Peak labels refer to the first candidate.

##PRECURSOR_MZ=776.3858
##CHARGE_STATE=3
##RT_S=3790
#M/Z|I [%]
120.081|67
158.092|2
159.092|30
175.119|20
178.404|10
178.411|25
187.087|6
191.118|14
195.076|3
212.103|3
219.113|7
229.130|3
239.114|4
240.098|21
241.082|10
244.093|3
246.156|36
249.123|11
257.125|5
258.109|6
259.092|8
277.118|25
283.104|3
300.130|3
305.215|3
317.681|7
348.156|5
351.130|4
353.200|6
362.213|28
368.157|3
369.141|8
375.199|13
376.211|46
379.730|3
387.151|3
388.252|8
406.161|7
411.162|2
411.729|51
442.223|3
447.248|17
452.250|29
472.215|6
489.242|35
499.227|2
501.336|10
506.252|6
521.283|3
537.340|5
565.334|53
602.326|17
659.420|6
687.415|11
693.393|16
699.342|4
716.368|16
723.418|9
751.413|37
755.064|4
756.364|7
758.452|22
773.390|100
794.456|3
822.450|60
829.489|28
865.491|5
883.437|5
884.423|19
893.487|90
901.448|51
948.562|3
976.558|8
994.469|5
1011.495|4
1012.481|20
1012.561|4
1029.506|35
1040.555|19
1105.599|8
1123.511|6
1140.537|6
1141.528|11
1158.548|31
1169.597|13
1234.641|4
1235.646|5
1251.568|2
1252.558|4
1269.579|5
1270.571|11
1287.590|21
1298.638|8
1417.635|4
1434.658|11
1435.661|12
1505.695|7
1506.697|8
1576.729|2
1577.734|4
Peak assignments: 175.119 (y1 +R) | 246.156 (y2 +A) | 375.199 (y3 +E) | 489.242 (y4 +N) | 602.326 (y5 +I) | 716.368 (y6 +N) | 773.390 (y7 +G) | 901.448 (y8 +Q) | 1029.506 (y9 +Q) | 1158.548 (y10 +E) | 1287.590 (y11 +E) | 1434.658 (y12 +F) | 1505.695 (y13 +A) | 1576.729 (y14 +A) | 452.250 (b1 +[TMTpro]-M[Oxidation]) | 565.334 (b2 +L) | 751.413 (b3 +W) | 822.450 (b4 +A) | 893.487 (b5 +A) | 1040.555 (b6 +F) | 1169.597 (b7 +E) | 1298.638 (b8 +E) | 158.092 (y1-NH3) | 229.130 (y2-NH3) | 472.215 (y4-NH3) | 699.342 (y6-NH3) | 756.364 (y7-NH3) | 883.437 (y8-H2O) | 884.423 (y8-NH3) | 442.223 (y8-H2O^2+) | 1011.495 (y9-H2O) | 1012.481 (y9-NH3) | 506.252 (y9-H2O^2+) | 1140.537 (y10-H2O) | 1141.528 (y10-NH3) | 1269.579 (y11-H2O) | 1270.571 (y11-NH3) | 1417.635 (y12-NH3) | 501.336 (b2-CH4SO) | 687.415 (b3-CH4SO) | 758.452 (b4-CH4SO) | 829.489 (b5-CH4SO) | 976.558 (b6-CH4SO) | 1105.599 (b7-CH4SO) | 1234.641 (b8-CH4SO) | 537.340 (a2) | 723.418 (a3) | 794.456 (a4) | 865.491 (a5) | 1012.561 (a6) | 191.118 (AF-CO internal) | 219.113 (AF internal) | 240.098 (EQ-H2O internal) | 241.082 (EE-H2O internal) | 244.093 (NE internal) | 249.123 (FE-CO internal) | 257.125 (QQ internal) | 258.109 (EQ internal) | 259.092 (EE internal) | 277.118 (FE internal) | 300.130 (QGN internal) | 348.156 (AFE internal) | 369.141 (EEQ-H2O internal) | 387.151 (EEQ internal) | 406.161 (FEE internal) | 120.081 (F immonium) | 159.092 (W immonium) | 305.215 (intact tag) | 1235.646 (b8-CH4SO iso1) | 1435.661 (y12 iso1) | 1506.697 (y13 iso1) | 1577.734 (y14 iso1)
Ranked matches:
1. [TMTpro]-M[Oxidation]LWAAFEEQQGNINEAR [99%]
Modifications: a TMTpro tag on the N-terminus and oxidation on M1; Elemental formula: C95[13C]7H156N26[15N]2O32S; Theoretical neutral mass: 2326.1337 Da; Mass error: +0.8 ppm; Explained intensity: 81%; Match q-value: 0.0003; Protein match: Pre-mRNA-processing factor 39 (PRPF39, Q86UA1); Termini: one end was not made by the enzyme

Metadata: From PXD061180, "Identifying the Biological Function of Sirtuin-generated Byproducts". The sample is from Homo sapiens. Experimental condition: strain: HCT116; material: cell lysate; extract: soluble fraction after 48-58 °C heat gradient; multiplexed treatments: water control, O-acetyl-ADP-ribose, ADP-ribose, nicotinamide, NAD, AMP (1 mM each). The digesting enzyme was trypsin. Fragmentation: HCD; instrument: Orbitrap Fusion Lumos.